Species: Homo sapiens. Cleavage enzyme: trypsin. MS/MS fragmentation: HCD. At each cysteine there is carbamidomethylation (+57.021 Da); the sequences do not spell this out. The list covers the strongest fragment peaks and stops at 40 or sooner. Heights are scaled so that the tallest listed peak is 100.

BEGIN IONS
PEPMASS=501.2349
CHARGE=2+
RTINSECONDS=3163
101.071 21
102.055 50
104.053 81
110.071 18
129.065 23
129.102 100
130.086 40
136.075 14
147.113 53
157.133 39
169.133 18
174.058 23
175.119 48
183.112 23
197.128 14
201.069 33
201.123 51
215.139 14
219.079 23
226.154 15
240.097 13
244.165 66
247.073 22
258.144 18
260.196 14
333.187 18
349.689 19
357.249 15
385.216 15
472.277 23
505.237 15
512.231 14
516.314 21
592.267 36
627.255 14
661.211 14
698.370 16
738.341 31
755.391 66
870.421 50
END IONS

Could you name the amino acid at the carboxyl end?
It is lysine (K).

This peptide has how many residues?
Its length is 9 residues.

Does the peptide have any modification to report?
Yes, as follows: deamidation on N2.

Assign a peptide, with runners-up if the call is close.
{"MN[+0.9840]GPEDLPK": 0.99}

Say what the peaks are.
147.113 (y1), 244.165 (y2), 357.249 (y3), 472.277 (y4), 698.370 (y6), 349.689 (y6++), 755.391 (y7), 870.421 (y8), 247.073 (b2), 129.102 (y1-H2O), 130.086 (y1-NH3), 226.154 (y2-H2O), 219.079 (a2), 102.055 (immonium E), 104.053 (immonium M)

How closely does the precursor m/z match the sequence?
The theoretical m/z is 501.2341, which gives an error of +1.7 ppm.

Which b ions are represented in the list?
b2.